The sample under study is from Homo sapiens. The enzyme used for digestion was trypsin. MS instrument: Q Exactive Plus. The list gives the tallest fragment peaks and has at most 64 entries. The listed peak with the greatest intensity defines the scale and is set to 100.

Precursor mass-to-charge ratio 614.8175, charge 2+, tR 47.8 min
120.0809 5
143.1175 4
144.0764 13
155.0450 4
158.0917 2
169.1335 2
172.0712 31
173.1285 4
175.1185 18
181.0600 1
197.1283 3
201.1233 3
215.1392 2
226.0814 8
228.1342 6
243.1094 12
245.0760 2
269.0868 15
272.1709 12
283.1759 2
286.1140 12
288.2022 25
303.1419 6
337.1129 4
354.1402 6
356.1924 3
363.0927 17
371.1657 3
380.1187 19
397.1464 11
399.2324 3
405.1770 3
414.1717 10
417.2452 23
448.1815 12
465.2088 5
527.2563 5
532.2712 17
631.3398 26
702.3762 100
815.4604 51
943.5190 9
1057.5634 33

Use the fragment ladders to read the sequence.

Precursor m/z 614.8175 at 2+ works out to 1227.620 Da neutral mass.

y series, read from the C-terminus, beginning at water plus a proton (19.018):
y1 175.1185: +156.1007 = R
y2 288.2022: +113.0837 = L/I
y3 417.2452: +129.0430 = E
y4 532.2712: +115.0260 = D
y5 631.3398: +99.0686 = V
y6 702.3762: +71.0364 = A
y7 815.4604: +113.0842 = L/I
y8 943.5190: +128.0586 = Q
y9 1057.5634: +114.0444 = N
Step from the final y ion to the whole peptide (MH+): 171.06 = a gap that may be G + N (this step gives no order)

b ions, from the N-terminus, starting at a proton (1.007):
b? 172.0712: +171.0639 = a gap that may be G + N (this step gives no order)
b? 286.1140: +114.0428 = N
b? 414.1717: +128.0577 = Q
b? 527.2563: +113.0846 = L/I

That gives {171.0639}NQLAVDELR; these steps do not settle the rest. L = Leu or Ile.

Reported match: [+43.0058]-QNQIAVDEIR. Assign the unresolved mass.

171.0639: [+43.0058]-Q, 171.064 by calculation
The whole peptide comes to 1227.621 Da, against 1227.620 measured.

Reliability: 0.90
Labelled peaks:
* 702.3762 = y6+
* 815.4604 = y7+
* 1057.5634 = y9+
* 172.0712 = b1+
* 631.3398 = y5+
* 288.2022 = y2+
* 417.2452 = y3+
* 175.1185 = y1+
* 532.2712 = y4+
* 269.0868 = b2-NH3+
* 144.0764 = a1+
* 286.1140 = b2+
* 243.1094 = int(NQ)
* 397.1464 = b3-NH3+
* 414.1717 = b3+
* 943.5190 = y8+
* 527.2563 = b4+
* 356.1924 = int(NQI)
* 399.2324 = y3-H2O+
* 158.0917 = y1-NH3+
* 245.0760 = int(DE)